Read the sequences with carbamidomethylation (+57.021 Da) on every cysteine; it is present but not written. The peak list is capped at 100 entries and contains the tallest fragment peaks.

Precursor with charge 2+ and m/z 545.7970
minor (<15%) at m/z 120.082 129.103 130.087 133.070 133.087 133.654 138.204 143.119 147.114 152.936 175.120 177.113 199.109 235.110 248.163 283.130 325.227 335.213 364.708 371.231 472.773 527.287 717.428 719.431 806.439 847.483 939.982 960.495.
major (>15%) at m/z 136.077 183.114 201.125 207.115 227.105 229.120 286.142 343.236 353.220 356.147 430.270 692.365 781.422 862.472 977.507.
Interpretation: LN(+0.98)GLFDSPVK (prob. 99%)
PTMs: deamidation on N2
Calculated mass: 1089.5706 Da
Bond coverage: 7 of 9
Protein: Semaphorin-6D (SEMA6D, Q8NFY4)
Residues: 717-726
Observed mass: 1089.579 Da
Assignments: 147.114: y1 +K; 343.236: y3 +PV; 430.270: y4 +S; 692.365: y6 +FD; 862.472: y8 +GL; 977.507: y9 +N(+0.98); 229.120: b2 +LN(+0.98); 286.142: b3 +G; 129.103: y1-H2O; 130.087: y1-NH3; 325.227: y3-H2O; 527.287: y5-H2O; 201.125: a2; 120.082: imm. F

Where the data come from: The sample originates from Homo sapiens. The peptides come from proteins digested with trypsin. Which fragmentation method? HCD.